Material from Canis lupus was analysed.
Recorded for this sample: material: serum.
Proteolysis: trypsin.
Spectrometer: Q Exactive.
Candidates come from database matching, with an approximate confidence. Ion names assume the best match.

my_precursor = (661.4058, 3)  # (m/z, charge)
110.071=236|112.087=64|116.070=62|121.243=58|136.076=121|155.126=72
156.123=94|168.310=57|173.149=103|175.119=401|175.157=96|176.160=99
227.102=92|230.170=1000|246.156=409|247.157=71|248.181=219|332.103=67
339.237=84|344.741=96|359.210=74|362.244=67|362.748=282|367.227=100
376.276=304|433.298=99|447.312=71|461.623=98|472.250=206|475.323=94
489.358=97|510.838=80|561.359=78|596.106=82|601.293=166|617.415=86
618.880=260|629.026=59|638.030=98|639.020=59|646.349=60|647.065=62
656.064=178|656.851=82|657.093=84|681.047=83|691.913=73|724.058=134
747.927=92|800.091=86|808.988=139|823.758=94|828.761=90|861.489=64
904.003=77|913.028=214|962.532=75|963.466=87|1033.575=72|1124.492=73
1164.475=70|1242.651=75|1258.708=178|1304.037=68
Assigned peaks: 110.07 imm. H, 230.17 intact tag, 376.28 y1, 475.32 b4^2+, 489.36 y2, 510.84 b5^2+, 561.36 b6^2+, 617.42 y3, 618.88 b7^2+, 861.49 y5, 962.53 y6, 1033.58 y7
Proposed peptide: HK[TMT6plex]PK[TMT6plex]ATDEQLK[TMT6plex] - 99%
Mods: a TMT 6/10/11-plex tag on K2, a TMT 6/10/11-plex tag on K4 and a TMT 6/10/11-plex tag on K11
Formula: C80[13C]12H155N20[15N]3O24
Theoretical neutral mass: 1981.1929 Da
Error: +1.3 ppm
Backbone bonds with an ion: 7 of 10
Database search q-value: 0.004
Neutral mass: 1981.196 Da
Residues whose order the peaks leave open: H1-K4